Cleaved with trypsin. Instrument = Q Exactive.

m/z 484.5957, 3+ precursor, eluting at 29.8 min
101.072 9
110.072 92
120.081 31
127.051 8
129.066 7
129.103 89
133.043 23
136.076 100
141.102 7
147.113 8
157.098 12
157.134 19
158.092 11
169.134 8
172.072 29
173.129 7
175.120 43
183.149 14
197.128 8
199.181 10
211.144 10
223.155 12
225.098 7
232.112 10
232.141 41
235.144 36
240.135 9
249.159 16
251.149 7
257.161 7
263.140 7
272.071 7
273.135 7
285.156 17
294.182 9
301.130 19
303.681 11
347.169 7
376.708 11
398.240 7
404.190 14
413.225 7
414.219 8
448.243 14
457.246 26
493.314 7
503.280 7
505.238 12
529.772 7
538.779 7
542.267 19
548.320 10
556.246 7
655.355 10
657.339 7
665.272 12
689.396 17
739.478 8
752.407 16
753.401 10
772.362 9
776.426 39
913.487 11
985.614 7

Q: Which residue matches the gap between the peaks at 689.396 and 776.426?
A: The step is 87.030; serine (S) has residue mass 87.032 and matches it.

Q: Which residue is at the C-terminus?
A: Arginine, R.

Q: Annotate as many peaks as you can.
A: imm(H) 110.072, imm(Y) 136.076, y1-NH3 158.092, y1 175.120, a2 235.144, b2 263.140, y9-H2O^2 448.243, y9^2 457.246, y10-H2O^2 529.772, y10^2 538.779, y7 689.396, y8 776.426, y9 913.487

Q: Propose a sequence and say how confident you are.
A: VYIYHSSSGGLLR, 99%

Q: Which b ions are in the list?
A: b2.

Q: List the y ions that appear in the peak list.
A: y1, y7, y8, y9 and y10.

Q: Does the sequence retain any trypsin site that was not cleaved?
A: No missed cleavages.